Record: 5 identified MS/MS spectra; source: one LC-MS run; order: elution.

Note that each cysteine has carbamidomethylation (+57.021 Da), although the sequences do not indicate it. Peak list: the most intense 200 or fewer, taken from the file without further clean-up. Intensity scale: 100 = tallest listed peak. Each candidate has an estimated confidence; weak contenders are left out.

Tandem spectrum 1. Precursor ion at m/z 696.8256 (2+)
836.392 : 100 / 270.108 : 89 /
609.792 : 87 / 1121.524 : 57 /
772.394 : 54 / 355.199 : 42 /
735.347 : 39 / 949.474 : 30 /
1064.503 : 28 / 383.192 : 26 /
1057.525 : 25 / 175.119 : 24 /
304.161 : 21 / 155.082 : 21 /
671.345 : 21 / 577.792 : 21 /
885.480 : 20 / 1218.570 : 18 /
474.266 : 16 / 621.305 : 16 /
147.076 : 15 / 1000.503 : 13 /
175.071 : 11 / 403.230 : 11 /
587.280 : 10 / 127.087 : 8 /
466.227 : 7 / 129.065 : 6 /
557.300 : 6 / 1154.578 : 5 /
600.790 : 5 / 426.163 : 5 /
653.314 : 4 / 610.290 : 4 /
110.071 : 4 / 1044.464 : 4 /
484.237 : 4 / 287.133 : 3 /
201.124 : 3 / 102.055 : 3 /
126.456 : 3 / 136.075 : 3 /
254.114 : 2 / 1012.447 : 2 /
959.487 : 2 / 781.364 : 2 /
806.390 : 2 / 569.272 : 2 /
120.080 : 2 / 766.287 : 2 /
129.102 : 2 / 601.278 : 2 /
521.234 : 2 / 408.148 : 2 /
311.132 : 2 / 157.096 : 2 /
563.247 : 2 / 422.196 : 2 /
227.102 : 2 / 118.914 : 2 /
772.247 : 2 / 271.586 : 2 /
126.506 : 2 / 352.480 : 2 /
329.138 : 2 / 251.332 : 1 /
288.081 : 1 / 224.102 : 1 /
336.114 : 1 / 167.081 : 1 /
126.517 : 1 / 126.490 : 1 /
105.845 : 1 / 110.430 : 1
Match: SSPGDITNM[Oxidation]AVER, 0.99
Precursor neutral mass: 1391.637 Da
Annotated peaks:
- y1, 175.119
- y2, 304.161
- y3, 403.230
- y4, 474.266
- y5, 621.305
- y6, 735.347
- y7, 836.392
- y8, 949.474
- y9, 1064.503
- y10, 1121.524
- y11, 1218.570
- y11 2+, 609.792
- y12 2+, 653.314
- b2, 175.071
- y2-NH3, 287.133
- y5-CH4SO, 557.300
- y6-CH4SO, 671.345
- y7-CH4SO, 772.394
- y8-CH4SO, 885.480
- y9-CH4SO, 1000.503
- y10-CH4SO, 1057.525
- y11-CH4SO, 1154.578
- y11-CH4SO 2+, 577.792
- y11-H2O 2+, 600.790
- y11-NH3 2+, 601.278
- b3-H2O, 254.114
- b4-H2O, 311.132
- b5-H2O, 426.163
- a2, 147.076
- int(PG-CO), 127.087
- int(PG), 155.082
- int(PGD), 270.108
- int(PGDI), 383.192
- int(PGDIT), 484.237
- Imm-E, 102.055
- y11 2+ isotope, 610.290

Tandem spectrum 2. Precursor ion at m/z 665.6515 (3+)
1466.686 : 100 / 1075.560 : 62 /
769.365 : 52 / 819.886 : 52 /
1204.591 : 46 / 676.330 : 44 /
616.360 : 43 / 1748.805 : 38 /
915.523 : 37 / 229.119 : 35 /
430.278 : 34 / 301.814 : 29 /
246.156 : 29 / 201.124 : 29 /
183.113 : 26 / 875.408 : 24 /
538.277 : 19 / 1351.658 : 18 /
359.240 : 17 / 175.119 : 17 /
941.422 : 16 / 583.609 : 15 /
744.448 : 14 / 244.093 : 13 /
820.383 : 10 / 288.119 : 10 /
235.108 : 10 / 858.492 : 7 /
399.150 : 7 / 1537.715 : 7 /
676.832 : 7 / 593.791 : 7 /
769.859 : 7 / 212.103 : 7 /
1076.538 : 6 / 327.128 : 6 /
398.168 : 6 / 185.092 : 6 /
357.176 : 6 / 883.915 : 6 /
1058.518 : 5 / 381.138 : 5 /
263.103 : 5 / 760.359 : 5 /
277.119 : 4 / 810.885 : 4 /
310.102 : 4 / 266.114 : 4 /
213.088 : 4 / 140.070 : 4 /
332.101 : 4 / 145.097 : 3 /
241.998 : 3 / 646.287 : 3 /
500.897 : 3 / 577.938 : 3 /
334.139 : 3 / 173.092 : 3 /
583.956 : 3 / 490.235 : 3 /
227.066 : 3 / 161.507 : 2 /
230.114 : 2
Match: LDQTADFECGNKWAIAR, 0.99
Precursor neutral mass: 1993.933 Da
Annotated peaks:
- y1, 175.119
- y2, 246.156
- y3, 359.240
- y4, 430.278
- y5, 616.360
- y6, 744.448
- y7, 858.492
- y8, 915.523
- y9, 1075.560
- y9 2+, 538.277
- y10, 1204.591
- y11, 1351.658
- y11 2+, 676.330
- y12, 1466.686
- y13, 1537.715
- y13 2+, 769.365
- y14 2+, 819.886
- y15 2+, 883.915
- y16 2+, 941.422
- b2, 229.119
- b3, 357.176
- b15 2+, 875.408
- y9-NH3, 1058.518
- y10-H2O 2+, 593.791
- y13-H2O 2+, 760.359
- y14-H2O 2+, 810.885
- y15-H2O, 1748.805
- a2, 201.124
- int(TA-CO), 145.097
- int(TA), 173.092
- int(QT-H2O), 212.103
- int(QT), 230.114
- int(DF-CO), 235.108
- int(DQ), 244.093
- int(DF), 263.103
- int(FE), 277.119
- int(TAD), 288.119
- int(CGN), 332.101
- int(ADF), 334.139
- y11 2+ isotope, 676.832
- y14 2+ isotope, 820.383

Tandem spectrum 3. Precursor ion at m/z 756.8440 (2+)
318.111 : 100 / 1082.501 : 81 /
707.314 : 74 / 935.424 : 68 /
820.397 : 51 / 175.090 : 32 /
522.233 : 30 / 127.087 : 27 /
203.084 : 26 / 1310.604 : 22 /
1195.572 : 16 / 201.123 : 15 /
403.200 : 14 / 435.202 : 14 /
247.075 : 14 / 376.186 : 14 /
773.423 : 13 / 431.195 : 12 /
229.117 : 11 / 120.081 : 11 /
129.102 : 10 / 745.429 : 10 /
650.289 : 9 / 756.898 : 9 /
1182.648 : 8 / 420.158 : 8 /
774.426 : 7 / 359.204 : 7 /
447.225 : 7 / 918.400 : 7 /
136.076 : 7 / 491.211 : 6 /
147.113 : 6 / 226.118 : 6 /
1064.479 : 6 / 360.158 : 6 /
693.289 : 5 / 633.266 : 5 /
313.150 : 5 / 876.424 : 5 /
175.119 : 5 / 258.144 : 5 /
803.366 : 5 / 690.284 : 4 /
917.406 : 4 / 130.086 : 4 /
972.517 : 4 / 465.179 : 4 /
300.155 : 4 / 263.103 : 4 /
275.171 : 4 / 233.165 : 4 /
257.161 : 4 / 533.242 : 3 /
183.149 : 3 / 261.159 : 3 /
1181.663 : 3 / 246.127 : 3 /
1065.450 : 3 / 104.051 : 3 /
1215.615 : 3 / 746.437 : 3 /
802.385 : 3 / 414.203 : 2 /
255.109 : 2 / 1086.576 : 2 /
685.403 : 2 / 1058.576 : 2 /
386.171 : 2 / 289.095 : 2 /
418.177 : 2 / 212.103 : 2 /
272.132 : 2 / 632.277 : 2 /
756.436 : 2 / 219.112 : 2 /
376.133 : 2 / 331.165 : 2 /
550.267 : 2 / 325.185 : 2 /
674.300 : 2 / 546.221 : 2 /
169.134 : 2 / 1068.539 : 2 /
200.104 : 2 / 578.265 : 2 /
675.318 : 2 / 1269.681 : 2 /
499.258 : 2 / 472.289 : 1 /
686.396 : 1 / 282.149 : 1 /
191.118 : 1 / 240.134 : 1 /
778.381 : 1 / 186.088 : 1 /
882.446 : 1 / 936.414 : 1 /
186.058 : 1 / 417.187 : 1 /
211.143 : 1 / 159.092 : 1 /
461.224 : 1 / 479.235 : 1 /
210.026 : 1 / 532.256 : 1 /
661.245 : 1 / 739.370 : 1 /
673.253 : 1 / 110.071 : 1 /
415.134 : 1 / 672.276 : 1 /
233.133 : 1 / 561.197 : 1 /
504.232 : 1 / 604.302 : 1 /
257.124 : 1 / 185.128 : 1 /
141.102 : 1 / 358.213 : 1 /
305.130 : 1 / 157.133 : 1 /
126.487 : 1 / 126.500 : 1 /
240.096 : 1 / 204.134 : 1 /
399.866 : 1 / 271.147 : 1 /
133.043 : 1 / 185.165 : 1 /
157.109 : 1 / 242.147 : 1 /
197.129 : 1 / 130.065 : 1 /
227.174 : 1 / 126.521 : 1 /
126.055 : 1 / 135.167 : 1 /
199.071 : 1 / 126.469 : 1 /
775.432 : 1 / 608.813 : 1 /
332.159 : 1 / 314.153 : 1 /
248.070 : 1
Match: AMDLFDLGQSCQK, 0.99
Precursor neutral mass: 1511.673 Da
Annotated peaks:
- y1, 147.113
- y2, 275.171
- y3, 435.202
- y4, 522.233
- y5, 650.289
- y6, 707.314
- y7, 820.397
- y8, 935.424
- y9, 1082.501
- y10, 1195.572
- y11, 1310.604
- b2, 203.084
- b3, 318.111
- b4, 431.195
- b5, 578.265
- b6, 693.289
- y1-H2O, 129.102
- y1-NH3, 130.086
- y2-H2O, 257.161
- y2-NH3, 258.144
- y3-NH3, 418.177
- y5-H2O, 632.277
- y5-NH3, 633.266
- y6-NH3, 690.284
- y7-H2O, 802.385
- y7-NH3, 803.366
- y8-H2O, 917.406
- y8-NH3, 918.400
- y9-H2O, 1064.479
- a2, 175.090
- a4, 403.200
- a5, 550.267
- int(GQ), 186.088
- int(DL-CO), 201.123
- int(DL), 229.117
- int(LF-CO), 233.165
- int(MD), 247.075
- int(SC), 248.070
- int(LF), 261.159
- int(FD), 263.103
- int(CQ), 289.095
- int(MDL), 360.158
- int(DLF), 376.186
- int(DLFD), 491.211
- Imm-M, 104.051
- Imm-F, 120.081
- Imm-C(cam), 133.043
Likely interfering peptide: DRPPPPIPQSPLNTANVLPSR, 3+, precursor 756.08. Ions: y1 175.119, y3 359.204, y4 472.289, y6 685.403, y7 756.436, y11 1181.663

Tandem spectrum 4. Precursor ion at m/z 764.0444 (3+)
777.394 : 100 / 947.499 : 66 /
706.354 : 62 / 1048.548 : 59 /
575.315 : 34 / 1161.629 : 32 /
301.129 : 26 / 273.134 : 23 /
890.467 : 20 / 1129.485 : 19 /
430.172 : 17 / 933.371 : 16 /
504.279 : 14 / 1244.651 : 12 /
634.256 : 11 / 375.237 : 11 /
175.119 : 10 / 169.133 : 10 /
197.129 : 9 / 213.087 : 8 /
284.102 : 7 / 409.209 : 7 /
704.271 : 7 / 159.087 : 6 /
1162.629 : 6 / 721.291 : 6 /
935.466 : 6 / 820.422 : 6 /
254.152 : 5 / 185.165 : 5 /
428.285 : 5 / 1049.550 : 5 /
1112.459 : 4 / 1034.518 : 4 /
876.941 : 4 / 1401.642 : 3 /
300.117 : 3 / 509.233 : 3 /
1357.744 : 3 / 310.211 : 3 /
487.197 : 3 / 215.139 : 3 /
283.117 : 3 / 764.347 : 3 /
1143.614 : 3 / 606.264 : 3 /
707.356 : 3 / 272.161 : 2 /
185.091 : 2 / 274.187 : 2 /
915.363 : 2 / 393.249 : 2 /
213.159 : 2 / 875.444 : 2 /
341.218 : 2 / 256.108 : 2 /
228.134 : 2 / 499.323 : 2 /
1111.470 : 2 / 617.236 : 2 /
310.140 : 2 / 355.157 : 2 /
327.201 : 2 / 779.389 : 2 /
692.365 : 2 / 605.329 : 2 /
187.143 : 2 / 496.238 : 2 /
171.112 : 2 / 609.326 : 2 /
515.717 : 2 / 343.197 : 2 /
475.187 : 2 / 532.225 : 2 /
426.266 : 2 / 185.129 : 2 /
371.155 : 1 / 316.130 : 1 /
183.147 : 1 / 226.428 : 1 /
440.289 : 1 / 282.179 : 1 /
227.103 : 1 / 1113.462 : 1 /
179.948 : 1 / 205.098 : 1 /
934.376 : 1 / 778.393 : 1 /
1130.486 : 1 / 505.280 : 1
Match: NWEGFSPDPVLTGIAMAETVR, 0.99
Precursor neutral mass: 2289.111 Da
Annotated peaks:
- y1, 175.119
- y2, 274.187
- y3, 375.237
- y4, 504.279
- y5, 575.315
- y6, 706.354
- y7, 777.394
- y8, 890.467
- y9, 947.499
- y10, 1048.548
- y11, 1161.629
- y13, 1357.744
- b2, 301.129
- b3, 430.172
- b4, 487.197
- b5, 634.256
- b6, 721.291
- b8, 933.371
- b10, 1129.485
- y11-H2O, 1143.614
- y16-NH3 2+, 820.422
- b2-H2O, 283.117
- b2-NH3, 284.102
- b5-NH3, 617.236
- b6-NH3, 704.271
- b8-H2O, 915.363
- b10-H2O, 1111.470
- b10-NH3, 1112.459
- a2, 273.134
- a5, 606.264
- int(PV-CO), 169.133
- int(GI), 171.112
- int(SP), 185.091
- int(IA), 185.129
- int(VL-CO), 185.165
- int(LT-CO), 187.143
- int(PV), 197.129
- int(GF), 205.098
- int(PD), 213.087
- int(VL), 213.159
- int(LT), 215.139
- int(LTG-H2O), 254.152
- int(LTG), 272.161
- int(SPD), 300.117
- int(PDP), 310.140
- int(PVL), 310.211
- int(WE), 316.130
- int(TGIA), 343.197
- int(PDPV), 409.209
- y4 isotope, 505.280
- y6 isotope, 707.356
- y7 isotope, 778.393
- b8 isotope, 934.376
- y10 isotope, 1049.550
- b10-NH3 isotope, 1113.462
- b10 isotope, 1130.486
- y11 isotope, 1162.629

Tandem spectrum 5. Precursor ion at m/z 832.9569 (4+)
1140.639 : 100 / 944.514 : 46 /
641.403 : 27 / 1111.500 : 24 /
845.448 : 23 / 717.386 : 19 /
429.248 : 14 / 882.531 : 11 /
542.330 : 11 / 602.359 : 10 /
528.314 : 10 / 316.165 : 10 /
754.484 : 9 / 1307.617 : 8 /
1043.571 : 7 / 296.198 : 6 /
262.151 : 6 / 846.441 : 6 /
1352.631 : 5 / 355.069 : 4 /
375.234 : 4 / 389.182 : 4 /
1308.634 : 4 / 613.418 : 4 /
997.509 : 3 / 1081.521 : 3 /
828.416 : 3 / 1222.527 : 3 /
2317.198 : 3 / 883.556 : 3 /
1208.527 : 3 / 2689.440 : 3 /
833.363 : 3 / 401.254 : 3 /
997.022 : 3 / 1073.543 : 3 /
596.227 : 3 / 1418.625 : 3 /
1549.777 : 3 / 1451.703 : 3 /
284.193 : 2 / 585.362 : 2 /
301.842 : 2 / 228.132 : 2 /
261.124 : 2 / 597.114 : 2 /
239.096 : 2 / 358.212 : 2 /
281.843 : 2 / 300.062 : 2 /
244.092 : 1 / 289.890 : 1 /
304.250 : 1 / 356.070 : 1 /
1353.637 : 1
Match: LPFALVIQPYAALHDLDDPVPVVQDQVISR, 0.99
Precursor neutral mass: 3327.798 Da
Annotated peaks:
- y2, 262.151
- y3, 375.234
- y5, 602.359
- y6, 717.386
- y7, 845.448
- y8, 944.514
- y9, 1043.571
- y10, 1140.639
- b3, 358.212
- b4, 429.248
- b5, 542.330
- b6, 641.403
- b7, 754.484
- b8, 882.531
- b18 2+, 997.022
- y7-NH3, 828.416
- y14-NH3, 1549.777
- a4, 401.254
- int(VQ), 228.132
- int(QD), 244.092
- int(PY), 261.124
- int(VPV), 296.198
- int(PFA), 316.165
- int(QPY), 389.182
- int(PFALV), 528.314

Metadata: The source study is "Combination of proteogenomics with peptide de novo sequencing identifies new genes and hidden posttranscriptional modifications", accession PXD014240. Sample origin: Sordaria macrospora. Experimental condition: strain: R19027 (wild type); genotype: wild type; genome: PRJNA391581; material: mycelium; time: 7 days; medium: BMM liquid medium; method: trypsin digestion, pH 8. The digestion used trypsin.